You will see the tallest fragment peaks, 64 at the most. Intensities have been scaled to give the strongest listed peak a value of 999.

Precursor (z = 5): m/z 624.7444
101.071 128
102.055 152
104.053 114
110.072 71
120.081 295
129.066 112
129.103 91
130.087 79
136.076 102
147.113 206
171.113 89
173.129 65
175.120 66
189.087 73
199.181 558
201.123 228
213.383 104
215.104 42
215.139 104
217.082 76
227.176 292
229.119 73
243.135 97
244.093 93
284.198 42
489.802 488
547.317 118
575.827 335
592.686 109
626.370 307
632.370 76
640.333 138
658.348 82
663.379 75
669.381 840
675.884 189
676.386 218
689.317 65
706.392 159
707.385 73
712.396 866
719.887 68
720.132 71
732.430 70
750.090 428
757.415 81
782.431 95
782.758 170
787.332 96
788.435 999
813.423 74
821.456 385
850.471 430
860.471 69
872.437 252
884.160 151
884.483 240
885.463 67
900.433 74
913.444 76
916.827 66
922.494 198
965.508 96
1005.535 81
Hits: {"ILGADTSVDLEETGRVLSIGDGIARVHGLR": "99%"}
Modified residues: none
Elemental formula: C133H227N41O45
Monoisotopic mass: 3118.6735 Da
Mass error: +3.9 ppm
Explained intensity: 78%
Backbone bonds with an ion: 19 of 29
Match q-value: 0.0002
Neutral mass: 3118.686 Da
Residues whose order the peaks leave open: G14-V16, G22-L29
Marked peaks:
101.071 128 int. GA-28
102.055 152 imm. E
104.053 114 ?
110.072 71 imm. H
120.081 295 ?
129.066 112 int. GA
129.103 91 ?
130.087 79 ?
136.076 102 ?
147.113 206 ?
171.113 89 int. LG
173.129 65 int. LS-28
175.120 66 y1
189.087 73 int. TS
199.181 558 a2
201.123 228 int. LS
213.383 104 ?
215.104 42 int. VD
215.139 104 int. LE-28
217.082 76 int. DT
227.176 292 b2
229.119 73 int. DL
243.135 97 int. LE
244.093 93 int. GAD
284.198 42 b3
489.802 488 y9^2
547.317 118 y10^2
575.827 335 y11^2
592.686 109 y17^3
626.370 307 y18^3
632.370 76 y12^2
640.333 138 b7-18
658.348 82 b7
663.379 75 ?
669.381 840 y19^3
675.884 189 y13^2
676.386 218 y13^2 13C
689.317 65 ?
706.392 159 ?
707.385 73 ?
712.396 866 y20^3
719.887 68 ?
720.132 71 ?
732.430 70 y14^2
750.090 428 y21^3
757.415 81 b8
782.431 95 ?
782.758 170 ?
787.332 96 ?
788.435 999 y22^3
813.423 74 ?
821.456 385 y23^3
850.471 430 y24^3
860.471 69 ?
872.437 252 b9
884.160 151 y25^3
884.483 240 ?
885.463 67 b17^2
900.433 74 ?
913.444 76 ?
916.827 66 ?
922.494 198 y26^3
965.508 96 ?
1005.535 81 b20-17^2

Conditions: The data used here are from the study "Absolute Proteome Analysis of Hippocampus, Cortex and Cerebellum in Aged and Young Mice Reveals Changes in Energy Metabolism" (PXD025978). This one is from Mus musculus. Sample details: strain: C57BL/10J; extract: SDS lysate, MED FASP LysC and trypsin digest. Digested with trypsin. Acquisition: HCD on Q Exactive HF.